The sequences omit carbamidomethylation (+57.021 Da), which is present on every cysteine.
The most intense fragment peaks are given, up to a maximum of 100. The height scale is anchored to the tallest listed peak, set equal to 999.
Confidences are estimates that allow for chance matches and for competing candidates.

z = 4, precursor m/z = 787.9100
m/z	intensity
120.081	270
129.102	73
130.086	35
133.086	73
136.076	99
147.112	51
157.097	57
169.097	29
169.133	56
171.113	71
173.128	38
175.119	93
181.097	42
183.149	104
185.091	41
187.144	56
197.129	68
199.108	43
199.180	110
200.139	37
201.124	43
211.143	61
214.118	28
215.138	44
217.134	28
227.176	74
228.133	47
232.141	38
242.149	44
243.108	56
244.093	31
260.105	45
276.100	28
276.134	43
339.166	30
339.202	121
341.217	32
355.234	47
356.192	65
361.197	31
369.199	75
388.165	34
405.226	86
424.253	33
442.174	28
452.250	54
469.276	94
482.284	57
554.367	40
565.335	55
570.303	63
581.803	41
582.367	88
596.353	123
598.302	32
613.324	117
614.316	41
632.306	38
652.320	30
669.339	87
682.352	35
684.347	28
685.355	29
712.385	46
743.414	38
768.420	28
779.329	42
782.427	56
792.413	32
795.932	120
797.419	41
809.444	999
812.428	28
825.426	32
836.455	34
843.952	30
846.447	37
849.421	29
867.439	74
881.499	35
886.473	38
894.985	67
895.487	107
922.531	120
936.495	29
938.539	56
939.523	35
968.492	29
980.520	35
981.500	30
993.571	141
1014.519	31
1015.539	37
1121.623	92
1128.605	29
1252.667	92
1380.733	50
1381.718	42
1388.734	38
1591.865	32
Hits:
- LLQNILDAGFQM(ox)PTPIQMQAIPVMLHGR (99%)
Mods: oxidation on M12 | Theoretical neutral mass: 3147.6395 Da | Mass error: -9.1 ppm | Protein's organism: Homo sapiens | Observed mass: 3147.611 Da
Labelled peaks:
mz,ion
120.08,imm. F
169.13,internal-PV-CO
171.11,internal-PT-CO
175.12,y1
181.10,internal-PT-H2O
183.15,internal-PI-CO
197.13,internal-PV
199.11,internal-PT
199.18,a2
200.14,internal-NI-CO
211.14,internal-PI
227.18,b2
228.13,internal-NI
232.14,y2
242.15,internal-LQ
243.11,internal-QN
244.09,internal-DAG
260.11,internal-QM
276.10,internal-QM(ox)
276.13,internal-FQ
339.20,internal-PIQ
341.22,internal-NIL
355.23,b3
356.19,internal-LQN
369.20,y3
388.17,internal-QMQ
405.23,y7²⁺
452.25,b4-NH3
469.28,b4
482.28,y4
554.37,a5
565.34,b5-NH3
582.37,b5
598.30,internal-PIQMQ
613.32,y5
669.34,internal-PIQMQA
682.35,y12-NH3²⁺
712.39,y6
792.41,y7-NH3
795.93,y14²⁺
809.44,y7
846.45,y15²⁺
881.50,b8
886.47,y16-NH3²⁺
894.99,y16²⁺
895.49,y16²⁺ isotope
922.53,y8
938.54,b9
968.49,y17²⁺
993.57,y9
1121.62,y10
1252.67,y11
1380.73,y12

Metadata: The biological material was derived from Homo sapiens. Experimental condition: run type: fraction series; strain: HEK293; material: cells; dose: 250 µg peptide; fraction: 06. The proteins had been digested by trypsin. For these spectra the fragmentation method was HCD.